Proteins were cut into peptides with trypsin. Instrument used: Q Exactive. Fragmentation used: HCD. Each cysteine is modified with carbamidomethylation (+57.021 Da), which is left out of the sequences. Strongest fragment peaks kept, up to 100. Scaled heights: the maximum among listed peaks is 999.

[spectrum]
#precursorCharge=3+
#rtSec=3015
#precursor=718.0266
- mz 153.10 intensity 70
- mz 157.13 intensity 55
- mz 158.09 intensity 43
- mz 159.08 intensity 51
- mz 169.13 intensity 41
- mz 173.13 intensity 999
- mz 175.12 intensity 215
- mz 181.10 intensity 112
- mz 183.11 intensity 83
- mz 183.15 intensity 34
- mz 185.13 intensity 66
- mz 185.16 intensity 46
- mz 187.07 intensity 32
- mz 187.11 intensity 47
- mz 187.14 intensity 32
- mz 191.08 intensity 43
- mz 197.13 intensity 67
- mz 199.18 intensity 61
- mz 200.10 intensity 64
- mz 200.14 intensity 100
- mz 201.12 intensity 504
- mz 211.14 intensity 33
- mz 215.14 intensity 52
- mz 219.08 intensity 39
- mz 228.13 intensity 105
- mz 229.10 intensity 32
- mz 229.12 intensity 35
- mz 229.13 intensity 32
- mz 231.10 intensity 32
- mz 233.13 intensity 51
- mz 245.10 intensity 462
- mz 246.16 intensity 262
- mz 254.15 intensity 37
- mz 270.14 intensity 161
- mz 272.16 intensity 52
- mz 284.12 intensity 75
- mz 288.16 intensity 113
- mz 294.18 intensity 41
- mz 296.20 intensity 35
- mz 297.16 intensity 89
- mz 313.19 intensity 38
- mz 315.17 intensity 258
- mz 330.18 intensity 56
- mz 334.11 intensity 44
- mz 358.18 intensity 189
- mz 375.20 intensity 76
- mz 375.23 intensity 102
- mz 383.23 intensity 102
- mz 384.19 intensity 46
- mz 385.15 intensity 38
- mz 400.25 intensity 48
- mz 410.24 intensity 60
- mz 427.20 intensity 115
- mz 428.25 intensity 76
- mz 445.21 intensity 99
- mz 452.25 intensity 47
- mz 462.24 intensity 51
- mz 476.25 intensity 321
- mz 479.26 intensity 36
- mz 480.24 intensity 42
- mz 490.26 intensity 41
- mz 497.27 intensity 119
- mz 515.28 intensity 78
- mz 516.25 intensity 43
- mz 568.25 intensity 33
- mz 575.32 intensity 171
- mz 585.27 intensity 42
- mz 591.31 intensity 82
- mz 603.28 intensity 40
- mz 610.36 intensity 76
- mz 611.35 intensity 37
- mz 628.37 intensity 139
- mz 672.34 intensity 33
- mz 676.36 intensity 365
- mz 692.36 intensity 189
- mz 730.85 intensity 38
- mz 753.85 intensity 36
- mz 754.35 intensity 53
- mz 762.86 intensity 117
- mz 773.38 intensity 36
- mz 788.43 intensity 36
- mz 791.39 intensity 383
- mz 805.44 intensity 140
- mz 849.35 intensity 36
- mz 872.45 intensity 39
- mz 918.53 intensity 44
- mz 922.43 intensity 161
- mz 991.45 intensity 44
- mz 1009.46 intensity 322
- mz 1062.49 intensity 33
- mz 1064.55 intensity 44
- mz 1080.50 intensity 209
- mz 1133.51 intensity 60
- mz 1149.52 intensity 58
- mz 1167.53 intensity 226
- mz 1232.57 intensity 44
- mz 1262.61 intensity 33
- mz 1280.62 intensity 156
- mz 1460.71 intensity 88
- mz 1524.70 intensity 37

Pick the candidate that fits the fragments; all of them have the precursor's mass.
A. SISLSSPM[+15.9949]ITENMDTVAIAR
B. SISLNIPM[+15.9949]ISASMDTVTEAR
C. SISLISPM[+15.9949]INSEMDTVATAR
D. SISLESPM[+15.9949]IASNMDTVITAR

B, peptide SISLNIPM[+15.9949]ISASMDTVTEAR. The counts of b and y ions that match are 4 for A, 19 for B, 5 for C and 4 for D.

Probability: 99%
Matched peaks: y1-NH3 158.09; internal-SA 159.08; a2 173.13; y1 175.12; b2-H2O 183.11; internal-IP-CO 183.15; internal-SM-CO 191.08; internal-LN-CO 200.14; b2 201.12; internal-IP 211.14; internal-SM 219.08; internal-LN 228.13; y2-NH3 229.13; internal-TE 231.10; internal-PM[+15.9949] 245.10; y2 246.16; internal-ISA-H2O 254.15; b3-H2O 270.14; internal-ISA 272.16; b3 288.16; internal-SLN-H2O 297.16; internal-SLN 315.17; internal-SMD 334.11; internal-IPM[+15.9949] 358.18; y3 375.20; b4-H2O 383.23; internal-ISLN 428.25; internal-PM[+15.9949]IS 445.21; y4 476.25; b5-H2O 497.27; b5 515.28; internal-PM[+15.9949]ISA 516.25; y5 575.32; internal-PM[+15.9949]ISAS 603.28; b6-H2O 610.36; b6 628.37; y6 676.36; y14-CH4SO^2 730.85; y14-H2O^2 753.85; y14-NH3^2 754.35; y14^2 762.86; y7-H2O 773.38; y7 791.39; b8 872.45; y8 922.43; y9-H2O 991.45; y9 1009.46; y10-H2O 1062.49; y10 1080.50; y11-H2O 1149.52; y11 1167.53; y12-H2O 1262.61; y12 1280.62; y14-CH4SO 1460.71; y14 1524.70